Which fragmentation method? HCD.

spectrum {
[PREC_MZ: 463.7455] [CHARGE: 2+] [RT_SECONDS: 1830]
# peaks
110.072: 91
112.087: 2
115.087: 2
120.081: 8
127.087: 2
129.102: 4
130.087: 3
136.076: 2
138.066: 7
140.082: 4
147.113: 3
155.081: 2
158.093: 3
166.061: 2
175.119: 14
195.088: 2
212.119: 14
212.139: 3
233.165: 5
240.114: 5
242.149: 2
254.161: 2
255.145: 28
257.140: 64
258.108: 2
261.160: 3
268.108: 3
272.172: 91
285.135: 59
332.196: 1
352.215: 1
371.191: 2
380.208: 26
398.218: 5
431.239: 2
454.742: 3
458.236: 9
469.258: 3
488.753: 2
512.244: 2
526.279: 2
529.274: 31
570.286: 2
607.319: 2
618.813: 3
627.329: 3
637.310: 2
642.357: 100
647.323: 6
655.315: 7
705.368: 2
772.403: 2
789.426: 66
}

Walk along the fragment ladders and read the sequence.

Precursor m/z 463.7455 at 2+ works out to 925.476 Da neutral mass.

y series | from C-terminus | start H2O + H+ (19.018):
y1 175.119: +156.101 = R
y2 272.172: +97.053 = P
y 458.236: +186.064 = a gap (could be W, or A + D, or E + G, in either order)
y 529.274: +71.038 = A
y 642.357: +113.083 = L/I
y 789.426: +147.069 = F
From the last y ion up to MH+: 137.06 = H

b series, read from the N-terminus, starting from a proton (1.007):
b2 285.135: +284.128 = a gap (could be F + H, in either order)
b3 398.218: +113.083 = L/I
b4 469.258: +71.040 = A
b5 526.279: +57.021 = G
b6 655.315: +129.036 = E
From the final b ion to the full peptide (MH+, water subtracted): 253.16 = a gap (could be P + R, in either order)

Matched to HFLAGEPR, 925.477 Da calc. Note that the steps do not separate L from I.

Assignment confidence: 0.99
Peaks accounted for: y_6+ at 642.357, y_2+ at 272.172, Imm-H at 110.072, y_7+ at 789.426, a_2+ at 257.140, b_2+ at 285.135, y_5+ at 529.274, y_2-NH3+ at 255.145, b_3-H2O+ at 380.208, y_1+ at 175.119, y_4+ at 458.236, Imm-F at 120.081, b_6+ at 655.315, b_3+ at 398.218, int. FL-CO at 233.165, a_6+ at 627.329, int. FL at 261.160, b_4+ at 469.258, y_1-NH3+ at 158.093, precursor-H2O++ at 454.742, b_6-H2O+ at 637.310, b_5+ at 526.279, Imm-R-NH3 at 112.087, y_2-H2O+ at 254.161, y_7-NH3+ at 772.403, int. LAGE at 371.191, int. AGE at 258.108, y_5-NH3+ at 512.244, int. LAG at 242.149, int. FLA at 332.196